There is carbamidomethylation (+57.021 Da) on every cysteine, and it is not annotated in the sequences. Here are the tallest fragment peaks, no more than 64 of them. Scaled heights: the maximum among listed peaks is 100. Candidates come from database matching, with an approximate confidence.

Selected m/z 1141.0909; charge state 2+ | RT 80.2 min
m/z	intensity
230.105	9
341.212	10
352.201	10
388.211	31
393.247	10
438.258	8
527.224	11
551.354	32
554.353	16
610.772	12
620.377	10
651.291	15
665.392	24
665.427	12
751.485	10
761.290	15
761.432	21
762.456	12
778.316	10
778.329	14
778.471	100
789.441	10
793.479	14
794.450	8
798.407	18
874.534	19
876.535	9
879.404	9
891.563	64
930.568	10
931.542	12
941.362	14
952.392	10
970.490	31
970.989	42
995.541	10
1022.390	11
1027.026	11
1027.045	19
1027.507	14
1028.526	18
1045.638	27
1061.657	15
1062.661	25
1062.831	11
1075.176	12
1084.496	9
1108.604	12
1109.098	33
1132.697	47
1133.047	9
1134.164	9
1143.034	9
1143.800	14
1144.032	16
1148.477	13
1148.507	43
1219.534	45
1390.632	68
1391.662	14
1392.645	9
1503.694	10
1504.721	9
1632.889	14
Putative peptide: LNLPINIIGLAPLCENM[Oxidation]PSGK at M+1 [speculative]
Labelled peaks:
388.211 y4
778.329 y7
1148.507 y10
1219.534 y11
970.490 y18++
1027.045 y19++
341.212 b3
438.258 b4
551.354 b5
665.392 b6
778.471 b7
891.563 b8
1061.657 b10
1132.697 b11
1084.496 y10-CH4SO
874.534 b8-NH3
930.568 b9-H2O
931.542 b9-NH3
1108.604 p-CH4SO++
761.290 internal PLCENM[Oxidation]
970.989 y18++ 13C
1062.661 b10 13C
1109.098 p-CH4SO++ 13C

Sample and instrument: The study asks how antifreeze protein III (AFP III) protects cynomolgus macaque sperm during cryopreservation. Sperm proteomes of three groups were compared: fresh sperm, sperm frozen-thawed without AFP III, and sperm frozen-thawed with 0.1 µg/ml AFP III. The protein sample was treated with trypsin for digestion. Data were collected on timsTOF Pro.